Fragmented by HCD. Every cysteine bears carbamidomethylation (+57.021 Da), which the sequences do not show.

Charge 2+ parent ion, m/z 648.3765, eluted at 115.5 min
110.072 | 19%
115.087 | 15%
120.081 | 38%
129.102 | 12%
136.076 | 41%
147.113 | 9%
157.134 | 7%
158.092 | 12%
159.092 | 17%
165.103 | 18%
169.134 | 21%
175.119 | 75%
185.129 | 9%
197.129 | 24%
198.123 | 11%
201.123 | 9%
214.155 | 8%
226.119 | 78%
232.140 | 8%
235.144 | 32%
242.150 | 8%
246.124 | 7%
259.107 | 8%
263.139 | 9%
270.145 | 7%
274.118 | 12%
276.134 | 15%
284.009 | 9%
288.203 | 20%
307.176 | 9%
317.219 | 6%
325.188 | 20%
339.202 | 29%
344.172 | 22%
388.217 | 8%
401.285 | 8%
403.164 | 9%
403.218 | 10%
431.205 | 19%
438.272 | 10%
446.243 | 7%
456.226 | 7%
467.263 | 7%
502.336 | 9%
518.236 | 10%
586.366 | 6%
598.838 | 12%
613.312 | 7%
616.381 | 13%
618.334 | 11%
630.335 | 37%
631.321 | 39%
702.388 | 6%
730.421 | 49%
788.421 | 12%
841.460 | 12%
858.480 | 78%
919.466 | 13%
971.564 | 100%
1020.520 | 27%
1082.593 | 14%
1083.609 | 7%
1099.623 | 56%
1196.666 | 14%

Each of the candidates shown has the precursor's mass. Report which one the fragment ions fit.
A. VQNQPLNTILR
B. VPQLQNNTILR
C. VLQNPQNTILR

B: VPQLQNNTILR. For the b and y ions, the match counts are 7 for A, 14 for B and 8 for C.

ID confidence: very high, 99%
Fragment ions:
mz,ion
175.119,y1
288.203,y2
401.285,y3
502.336,y4
616.381,y5
730.421,y6
858.480,y7
971.564,y8
1099.623,y9
1196.666,y10
598.838,y10++
197.129,b2
325.188,b3
438.272,b4
158.092,y1-NH3
841.460,y7-NH3
1082.593,y9-NH3
307.176,b3-H2O
169.134,a2
198.123,internal PQ-CO
214.155,internal QL-CO
226.119,internal PQ
242.150,internal QL
339.202,internal PQL
467.263,internal PQLQ